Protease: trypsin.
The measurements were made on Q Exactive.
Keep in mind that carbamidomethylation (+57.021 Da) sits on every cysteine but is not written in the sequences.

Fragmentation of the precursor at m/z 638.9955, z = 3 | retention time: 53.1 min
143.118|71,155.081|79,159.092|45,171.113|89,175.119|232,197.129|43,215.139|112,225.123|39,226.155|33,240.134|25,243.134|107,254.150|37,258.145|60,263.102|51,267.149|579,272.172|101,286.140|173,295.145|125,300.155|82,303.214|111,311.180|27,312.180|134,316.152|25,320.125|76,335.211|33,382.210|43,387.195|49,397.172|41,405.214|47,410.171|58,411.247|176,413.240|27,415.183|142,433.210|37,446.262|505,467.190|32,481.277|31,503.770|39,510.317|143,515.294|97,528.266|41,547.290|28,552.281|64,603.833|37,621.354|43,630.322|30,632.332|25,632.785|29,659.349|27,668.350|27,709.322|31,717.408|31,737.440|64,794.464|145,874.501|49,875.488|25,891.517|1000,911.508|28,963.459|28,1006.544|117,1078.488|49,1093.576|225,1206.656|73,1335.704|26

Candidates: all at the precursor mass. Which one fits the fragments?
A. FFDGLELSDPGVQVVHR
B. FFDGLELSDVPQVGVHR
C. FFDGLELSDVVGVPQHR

A
Totals of matched b and y ions: 20 for A, 17 for B and 16 for C.

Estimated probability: 99%
Matched peaks:
- 175.12: y1 +R
- 312.18: y2 +H
- 411.25: y3 +V
- 510.32: y4 +V
- 737.44: y6 +VQ
- 794.46: y7 +G
- 891.52: y8 +P
- 446.26: y8 2+
- 1006.54: y9 +D
- 503.77: y9 2+
- 1093.58: y10 +S
- 547.29: y10 2+
- 1206.66: y11 +L
- 603.83: y11 2+
- 1335.70: y12 +E
- 668.35: y12 2+
- 295.15: b2 +FF
- 410.17: b3 +D
- 467.19: b4 +G
- 709.32: b6 +LE
- 311.18: y5-NH3 2+
- 659.35: y12-H2O 2+
- 267.15: a2
- 143.12: internal-GL-CO
- 155.08: internal-PG
- 171.11: internal-GL
- 215.14: internal-LE-CO
- 225.12: internal-LE-H2O
- 243.13: internal-LE
- 254.15: internal-PGV
- 263.10: internal-FD
- 286.14: internal-DGL
- 300.16: internal-GLE
- 316.15: internal-LSD
- 320.13: internal-FDG
- 382.21: internal-PGVQ
- 413.24: internal-GLEL
- 415.18: internal-DGLE
- 433.21: internal-FDGL
- 481.28: internal-PGVQV